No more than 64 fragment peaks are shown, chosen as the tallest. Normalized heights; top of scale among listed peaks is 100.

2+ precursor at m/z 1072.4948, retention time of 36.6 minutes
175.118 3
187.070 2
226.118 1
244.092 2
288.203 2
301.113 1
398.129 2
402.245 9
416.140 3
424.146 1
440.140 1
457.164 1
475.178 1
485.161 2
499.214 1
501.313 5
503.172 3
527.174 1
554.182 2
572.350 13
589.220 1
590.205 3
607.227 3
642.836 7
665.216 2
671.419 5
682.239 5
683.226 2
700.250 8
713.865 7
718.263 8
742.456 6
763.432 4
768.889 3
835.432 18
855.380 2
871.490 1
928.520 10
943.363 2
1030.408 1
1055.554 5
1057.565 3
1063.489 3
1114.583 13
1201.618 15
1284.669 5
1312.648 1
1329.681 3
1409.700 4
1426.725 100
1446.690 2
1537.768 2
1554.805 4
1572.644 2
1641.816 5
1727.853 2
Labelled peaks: 175.118 = y1 +R, 288.203 = y2 +I, 402.245 = y3 +N, 501.313 = y4 +V, 572.350 = y5 +A, 671.419 = y6 +V, 742.456 = y7 +A, 871.490 = y8 +E, 928.520 = y9 +G, 1057.565 = y10 +E, 1114.583 = y11 +G, 1201.618 = y12 +S, 1329.681 = y13 +Q, 1426.725 = y14 +P, 713.865 = y14^2+, 1641.816 = y16 +SQ, 244.092 = b3 +GGE, 301.113 = b4 +G, 416.140 = b5 +D, 503.172 = b6 +S, 590.205 = b7 +S, 718.263 = b8 +Q, 943.363 = b10 +PQ, 1030.408 = b11 +S, 1572.644 = b17, 1312.648 = y13-17, 1409.700 = y14-17, 1537.768 = y15-17, 768.889 = y15-18^2+, 398.129 = b5-18, 485.161 = b6-18, 700.250 = b8-18, 475.178 = a6, 1063.489 = parent-18^2+, 187.070 = int. GE, 226.118 = int. QP, 499.214 = int. PQSGE
Candidate: GGEGDSSQPQSGEGEAVAVNIR
Conf.: near certain, 99%
Modifications: none
Theoretical neutral mass: 2142.9778 Da
Backbone bonds with an ion: 19 of 21
Measured neutral mass: 2142.975 Da

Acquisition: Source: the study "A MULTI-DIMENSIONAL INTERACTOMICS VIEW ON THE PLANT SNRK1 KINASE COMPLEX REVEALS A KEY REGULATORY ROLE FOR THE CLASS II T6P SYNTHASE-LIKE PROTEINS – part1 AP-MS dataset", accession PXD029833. This one is from Arabidopsis thaliana. The peptides result from digestion with trypsin.